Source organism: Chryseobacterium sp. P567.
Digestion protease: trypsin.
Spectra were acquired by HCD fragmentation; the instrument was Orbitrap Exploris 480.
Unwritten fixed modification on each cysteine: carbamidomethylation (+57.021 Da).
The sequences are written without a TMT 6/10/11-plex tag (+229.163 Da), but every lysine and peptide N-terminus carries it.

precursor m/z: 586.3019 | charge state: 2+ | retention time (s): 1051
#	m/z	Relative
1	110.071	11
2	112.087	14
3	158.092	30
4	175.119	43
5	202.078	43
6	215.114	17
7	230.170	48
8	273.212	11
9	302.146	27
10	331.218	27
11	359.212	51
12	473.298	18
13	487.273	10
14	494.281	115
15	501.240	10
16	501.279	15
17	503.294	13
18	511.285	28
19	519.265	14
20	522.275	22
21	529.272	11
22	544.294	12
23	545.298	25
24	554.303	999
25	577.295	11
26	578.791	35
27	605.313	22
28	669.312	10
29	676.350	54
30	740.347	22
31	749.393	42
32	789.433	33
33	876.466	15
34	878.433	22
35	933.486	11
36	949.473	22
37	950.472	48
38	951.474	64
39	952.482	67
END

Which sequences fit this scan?
EYM(ox)ALSGR (99%)

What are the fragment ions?
112.087,immonium R-NH3
158.092,y1-NH3
175.119,y1
215.114,y2-NH3
230.170,cleaved tag
302.146,y3-NH3
331.218,a1
359.212,b1
494.281,a2
503.294,y5
522.275,b2
554.303,parent-CH4SO²⁺
577.295,parent-H2O²⁺
605.313,b3-CH4SO
669.312,b3
676.350,b4-CH4SO
740.347,b4
749.393,y7-CH4SO
789.433,b5-CH4SO
876.466,b6-CH4SO
933.486,b7-CH4SO